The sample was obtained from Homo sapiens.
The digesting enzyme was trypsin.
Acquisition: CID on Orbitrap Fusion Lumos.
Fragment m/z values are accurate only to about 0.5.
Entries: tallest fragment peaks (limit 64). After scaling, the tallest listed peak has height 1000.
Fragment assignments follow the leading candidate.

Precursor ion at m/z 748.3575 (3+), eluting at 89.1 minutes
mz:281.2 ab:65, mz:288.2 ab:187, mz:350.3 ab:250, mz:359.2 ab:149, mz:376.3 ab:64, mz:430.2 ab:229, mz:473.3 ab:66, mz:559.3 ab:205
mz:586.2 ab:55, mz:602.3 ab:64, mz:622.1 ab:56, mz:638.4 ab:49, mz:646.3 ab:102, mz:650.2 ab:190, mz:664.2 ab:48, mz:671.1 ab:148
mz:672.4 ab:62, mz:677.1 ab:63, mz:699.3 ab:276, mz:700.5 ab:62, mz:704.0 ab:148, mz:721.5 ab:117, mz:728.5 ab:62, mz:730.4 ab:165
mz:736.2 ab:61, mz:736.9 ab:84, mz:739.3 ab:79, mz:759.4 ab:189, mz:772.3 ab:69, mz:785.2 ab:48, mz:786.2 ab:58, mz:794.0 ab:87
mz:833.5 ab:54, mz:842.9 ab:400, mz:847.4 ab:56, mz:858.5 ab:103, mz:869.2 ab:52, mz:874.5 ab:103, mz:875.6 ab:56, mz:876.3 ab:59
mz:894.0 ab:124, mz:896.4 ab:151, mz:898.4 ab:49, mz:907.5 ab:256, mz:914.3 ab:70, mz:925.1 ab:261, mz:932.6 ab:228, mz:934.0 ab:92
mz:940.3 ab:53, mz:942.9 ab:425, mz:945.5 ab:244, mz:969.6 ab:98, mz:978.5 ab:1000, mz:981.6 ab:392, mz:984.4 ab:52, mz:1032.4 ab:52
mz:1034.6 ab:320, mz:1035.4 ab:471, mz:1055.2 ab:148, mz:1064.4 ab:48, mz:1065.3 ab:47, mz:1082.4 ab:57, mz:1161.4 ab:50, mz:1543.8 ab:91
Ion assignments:
288.2  y2+
359.2  y3+
430.2  y4+
559.3  y5+
672.4  y6+
1082.4  y9+
650.2  y11++
646.3  b4+
759.4  b5+
874.5  b6+
945.5  b7+
1032.4  b8+
1161.4  b9+
786.2  b12++
842.9  b13++
907.5  b14++
942.9  b15++
978.5  b16++
1035.4  b17++
1064.4  y9-H2O+
794.0  b13-H3PO4++
858.5  b14-H3PO4++
898.4  b14-H2O++
894.0  b15-H3PO4++
934.0  b15-H2O++
969.6  b16-H2O++
875.6  b6+ iso1
Leading candidate: (+229.16)-SESLIDASEDS(+79.97)QLEAAIR - 99%
Mods: a TMT 6/10/11-plex tag on the N-terminus and phosphorylation on S11
Chemical formula: C87[13C]4H153N23[15N]O39P
Calculated mass: 2242.0569 Da
Intensity explained: 55%
Bonds covered: 12 of 17
Protein match: UBX domain-containing protein 7 (UBXN7, O94888)
Location: 278-295
Taxon: Homo sapiens
Residues the ladder does not order: S1-L4, D10-Q12